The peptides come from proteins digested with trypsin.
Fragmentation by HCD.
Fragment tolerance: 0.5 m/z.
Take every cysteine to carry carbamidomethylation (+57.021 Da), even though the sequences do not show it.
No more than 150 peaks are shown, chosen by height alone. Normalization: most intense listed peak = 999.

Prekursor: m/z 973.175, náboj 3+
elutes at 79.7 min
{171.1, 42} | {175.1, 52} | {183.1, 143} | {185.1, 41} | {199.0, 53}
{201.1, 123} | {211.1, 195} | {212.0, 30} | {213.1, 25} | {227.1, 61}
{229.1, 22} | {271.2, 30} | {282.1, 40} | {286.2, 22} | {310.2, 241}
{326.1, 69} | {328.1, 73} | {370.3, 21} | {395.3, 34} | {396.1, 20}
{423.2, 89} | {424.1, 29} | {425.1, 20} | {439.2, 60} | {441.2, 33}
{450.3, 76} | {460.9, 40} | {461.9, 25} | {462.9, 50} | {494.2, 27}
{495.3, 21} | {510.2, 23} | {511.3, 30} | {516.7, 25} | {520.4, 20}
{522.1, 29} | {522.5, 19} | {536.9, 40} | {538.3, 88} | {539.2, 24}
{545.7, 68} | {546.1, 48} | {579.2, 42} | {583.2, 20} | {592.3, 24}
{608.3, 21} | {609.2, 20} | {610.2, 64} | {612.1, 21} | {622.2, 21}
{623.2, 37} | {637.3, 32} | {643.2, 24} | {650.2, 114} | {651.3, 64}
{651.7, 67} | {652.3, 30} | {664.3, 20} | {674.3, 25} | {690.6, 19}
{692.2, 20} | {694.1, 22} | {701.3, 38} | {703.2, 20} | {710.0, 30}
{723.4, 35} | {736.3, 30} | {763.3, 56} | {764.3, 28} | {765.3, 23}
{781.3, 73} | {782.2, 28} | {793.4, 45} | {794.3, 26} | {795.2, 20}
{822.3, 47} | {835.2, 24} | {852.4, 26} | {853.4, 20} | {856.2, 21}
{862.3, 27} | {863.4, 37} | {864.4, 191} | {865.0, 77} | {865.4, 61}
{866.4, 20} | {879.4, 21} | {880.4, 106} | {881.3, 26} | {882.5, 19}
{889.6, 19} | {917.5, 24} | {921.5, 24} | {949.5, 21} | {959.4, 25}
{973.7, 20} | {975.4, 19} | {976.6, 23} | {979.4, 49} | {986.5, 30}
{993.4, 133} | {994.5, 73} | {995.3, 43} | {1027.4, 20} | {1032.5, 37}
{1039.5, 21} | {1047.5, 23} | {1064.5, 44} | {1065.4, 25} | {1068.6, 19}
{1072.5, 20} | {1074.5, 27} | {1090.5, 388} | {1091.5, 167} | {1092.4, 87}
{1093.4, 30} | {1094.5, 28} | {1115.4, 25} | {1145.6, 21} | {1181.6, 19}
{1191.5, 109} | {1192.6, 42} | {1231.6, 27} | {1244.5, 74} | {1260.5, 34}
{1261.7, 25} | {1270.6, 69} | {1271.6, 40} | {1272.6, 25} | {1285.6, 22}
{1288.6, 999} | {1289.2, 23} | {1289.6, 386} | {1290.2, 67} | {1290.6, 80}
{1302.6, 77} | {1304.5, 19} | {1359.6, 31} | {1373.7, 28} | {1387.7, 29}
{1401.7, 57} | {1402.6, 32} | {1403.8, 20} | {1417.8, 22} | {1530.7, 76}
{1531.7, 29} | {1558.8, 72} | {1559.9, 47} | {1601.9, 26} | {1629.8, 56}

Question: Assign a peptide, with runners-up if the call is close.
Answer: DIPLVLVSGNHDVGNVPTPETIAEFQR
Estimated probability: 0.99

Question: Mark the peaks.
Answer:
- y1, 175.1
- a2, 201.1
- b2-H2O, 211.1
- b2, 229.1
- b3, 326.1
- b4, 439.2
- y3, 450.3
- b5, 538.3
- b5 13C, 539.2
- y4, 579.2
- y5, 650.2
- y6, 763.3
- y6 13C, 764.3
- y7, 864.4
- y8, 993.4
- y8 13C, 994.5
- y9, 1090.5
- y9 13C, 1091.5
- b11, 1145.6
- y10, 1191.5
- y10 13C, 1192.6
- y11-H2O, 1270.6
- y11, 1288.6
- b13, 1359.6
- y12, 1387.7
- y26++, 1401.7
- b15, 1530.7
- b15 13C, 1531.7
- y14, 1558.8
- y14 13C, 1559.9
- b16, 1629.8

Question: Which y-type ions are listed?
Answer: y1, y3, y4, y5, y6, y7, y8, y9, y10, y11, y12, y14 and y26.

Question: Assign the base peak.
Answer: m/z 1288.6 represents y11, namely the last 11 residues (PTPETIAEFQR), charge 1+.

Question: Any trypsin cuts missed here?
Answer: Missed sites: 0.